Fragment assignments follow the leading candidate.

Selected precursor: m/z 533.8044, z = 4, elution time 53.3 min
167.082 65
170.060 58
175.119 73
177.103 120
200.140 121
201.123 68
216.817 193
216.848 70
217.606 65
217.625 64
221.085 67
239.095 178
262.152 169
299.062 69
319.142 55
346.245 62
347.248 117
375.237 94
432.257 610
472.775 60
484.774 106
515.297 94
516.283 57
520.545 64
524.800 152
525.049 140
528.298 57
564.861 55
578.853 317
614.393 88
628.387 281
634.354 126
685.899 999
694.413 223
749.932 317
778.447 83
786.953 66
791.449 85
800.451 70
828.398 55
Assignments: {"175.119": "y1", "177.103": "a2", "201.123": "internal LS", "262.152": "y2", "375.237": "y3", "432.257": "y4", "472.775": "b8^2+", "515.297": "y5-H2O", "516.283": "y5-NH3", "578.853": "b10^2+", "628.387": "b11^2+", "634.354": "y6", "685.899": "b12^2+", "749.932": "b13^2+", "791.449": "b14-H2O^2+", "800.451": "b14^2+"}
Rank 1: FGRIINSRVLVDQTTGLSR
Posterior probability: 0.99
Modifications: none
Precursor error: +1.1 ppm
Share of listed intensity explained: 61%
Bond coverage: 10 of 18
Protein's organism: Mus musculus
Precursor neutral mass: 2131.188 Da
Order not fixed by the main ion series: F1-R8, V9-L10

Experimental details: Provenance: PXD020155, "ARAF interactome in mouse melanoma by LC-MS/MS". Sample species: Mus musculus. Sample conditions: strain: NRAS-mutated mouse melanoma cells; material: cultured melanoma cells; medium: HAM F-12 with 10% fetal bovine serum; extract: anti-ARAF immunoprecipitation, on-bead tryptic digest. Proteins were cut into peptides with trypsin. Instrument: Q Exactive HF-X (fragmentation by HCD).